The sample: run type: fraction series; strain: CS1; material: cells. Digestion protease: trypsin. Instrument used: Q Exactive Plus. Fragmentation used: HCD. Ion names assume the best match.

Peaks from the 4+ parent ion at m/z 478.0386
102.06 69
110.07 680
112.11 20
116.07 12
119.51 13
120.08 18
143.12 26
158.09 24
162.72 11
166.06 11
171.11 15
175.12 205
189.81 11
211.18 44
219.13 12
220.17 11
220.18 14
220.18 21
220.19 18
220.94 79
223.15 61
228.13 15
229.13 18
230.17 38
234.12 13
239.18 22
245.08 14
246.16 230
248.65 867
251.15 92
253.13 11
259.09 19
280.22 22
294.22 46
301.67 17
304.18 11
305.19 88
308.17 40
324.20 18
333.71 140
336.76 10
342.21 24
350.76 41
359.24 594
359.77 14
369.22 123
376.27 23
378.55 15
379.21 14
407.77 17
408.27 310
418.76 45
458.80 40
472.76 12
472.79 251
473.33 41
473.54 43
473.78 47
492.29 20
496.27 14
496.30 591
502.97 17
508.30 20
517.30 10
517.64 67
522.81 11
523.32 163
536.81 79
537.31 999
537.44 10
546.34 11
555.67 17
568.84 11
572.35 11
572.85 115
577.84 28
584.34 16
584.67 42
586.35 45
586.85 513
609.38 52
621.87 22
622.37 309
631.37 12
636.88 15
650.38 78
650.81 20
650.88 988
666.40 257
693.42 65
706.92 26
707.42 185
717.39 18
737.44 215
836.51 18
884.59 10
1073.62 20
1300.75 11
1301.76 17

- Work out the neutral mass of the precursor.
  (m/z − 1.00728) × 4 = 1908.125 Da.

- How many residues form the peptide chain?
  It contains 13 residues.

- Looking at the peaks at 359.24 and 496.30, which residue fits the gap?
  The residue matching the gap of 137.06 is histidine (H), residue mass 137.06.

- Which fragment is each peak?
  175.12,y1 +R
246.16,y2 +A
359.24,y3 +L
496.30,y4 +H
248.65,y4(2+)
609.38,y5 +L
305.19,y5(2+)
666.40,y6 +G
333.71,y6(2+)
737.44,y7 +A
369.22,y7(2+)
836.51,y8 +V
418.76,y8(2+)
294.22,b1(2+) +(tmt)-K(tmt)
350.76,b2(2+) +L
408.27,b3(2+) +D
472.79,b4(2+) +E
1073.62,b5 +E
537.31,b5(2+)
586.85,b6(2+) +V
622.37,b7(2+) +A
1300.75,b8 +G
650.88,b8(2+)
707.42,b9(2+) +L
517.64,b10(3+) +H
158.09,y1-NH3
229.13,y2-NH3
342.21,y3-NH3
577.84,b6-H2O(2+)
473.54,precursor-H2O(4+)
473.78,precursor-NH3(4+)
143.12,int VA-CO
171.11,int VA
223.15,int LH-CO
228.13,int VAG
245.08,int DE
251.15,int LH
259.09,int EE
308.17,int GLH
379.21,int AGLH
102.06,E immonium
110.07,H immonium
230.17,whole tag
1301.76,b8 M+1

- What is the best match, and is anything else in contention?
  (tmt)-K(tmt)LDEEVAGLHLAR
Match confidence: near certain, 99%